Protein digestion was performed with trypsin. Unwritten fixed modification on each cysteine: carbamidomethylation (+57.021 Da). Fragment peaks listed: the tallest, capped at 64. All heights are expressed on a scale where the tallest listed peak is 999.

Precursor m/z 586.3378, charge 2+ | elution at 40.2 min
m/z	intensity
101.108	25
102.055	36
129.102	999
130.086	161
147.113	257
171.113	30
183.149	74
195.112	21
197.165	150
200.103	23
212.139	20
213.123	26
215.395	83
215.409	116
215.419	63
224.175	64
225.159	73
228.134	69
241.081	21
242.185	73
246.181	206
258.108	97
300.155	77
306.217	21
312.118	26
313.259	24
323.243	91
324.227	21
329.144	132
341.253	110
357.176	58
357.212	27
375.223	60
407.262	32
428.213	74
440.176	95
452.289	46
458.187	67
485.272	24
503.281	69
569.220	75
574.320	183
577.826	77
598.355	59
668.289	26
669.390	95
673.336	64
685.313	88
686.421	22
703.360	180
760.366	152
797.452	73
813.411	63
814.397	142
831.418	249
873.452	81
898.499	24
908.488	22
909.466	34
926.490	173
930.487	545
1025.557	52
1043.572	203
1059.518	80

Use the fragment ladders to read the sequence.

For precursor m/z 586.3378 and charge 2+: neutral mass 1170.661 Da.

y ladder from the C-terminus, baseline water + proton = 19.018:
y1 147.113: +128.095 = K
y2 246.181: +99.068 = V
y3 375.223: +129.042 = E
y4 503.281: +128.058 = Q
y5 574.320: +71.039 = A
y6 703.360: +129.040 = E
y7 831.418: +128.058 = Q
y8 930.487: +99.069 = V
y9 1043.572: +113.085 = L/I
Intact peptide (MH+) less the final y ion: 128.10 = K

b ladder as read from the N-terminus, with a proton (1.007) as the base:
b2 242.185: +241.178 = a mass that would fit K + L/I
b3 341.253: +99.068 = V
b5 598.355: +257.102 = a mass that would fit A + W, or C(+57.02) + P, or E + Q
b6 669.390: +71.035 = A
b7 797.452: +128.062 = Q
b8 926.490: +129.038 = E
b9 1025.557: +99.067 = V
The last b ion falls 128.10 short of MH+ minus water, which corresponds to K

The matched peptide is KLVQEAQEVK, calculated mass 1170.661 Da. Telling L from I takes more than these masses.

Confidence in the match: 0.99
Peak labels: [(129.102, "y1-H2O"), (930.487, "y8"), (147.113, "y1"), (831.418, "y7"), (246.181, "y2"), (1043.572, "y9"), (574.320, "y5"), (703.360, "y6"), (926.490, "b8"), (130.086, "y1-NH3"), (814.397, "y7-NH3"), (329.144, "int(QEA)"), (341.253, "b3"), (258.108, "int(QE)"), (669.390, "b6"), (323.243, "b3-H2O"), (577.826, "precursor-NH3++"), (428.213, "int(VQEA)"), (797.452, "b7"), (225.159, "b2-NH3"), (242.185, "b2"), (228.134, "int(VQ)"), (503.281, "y4"), (458.187, "int(EAQE)"), (224.175, "b2-H2O"), (813.411, "y7-H2O"), (375.223, "y3"), (598.355, "b5"), (357.176, "int(VQE)"), (1025.557, "b9"), (452.289, "b4-NH3"), (102.055, "immonium E"), (909.466, "b8-NH3"), (357.212, "y3-H2O"), (101.108, "a1"), (485.272, "y4-H2O"), (898.499, "a8"), (313.259, "a3"), (200.103, "int(AQ)"), (908.488, "b8-H2O"), (324.227, "b3-NH3")]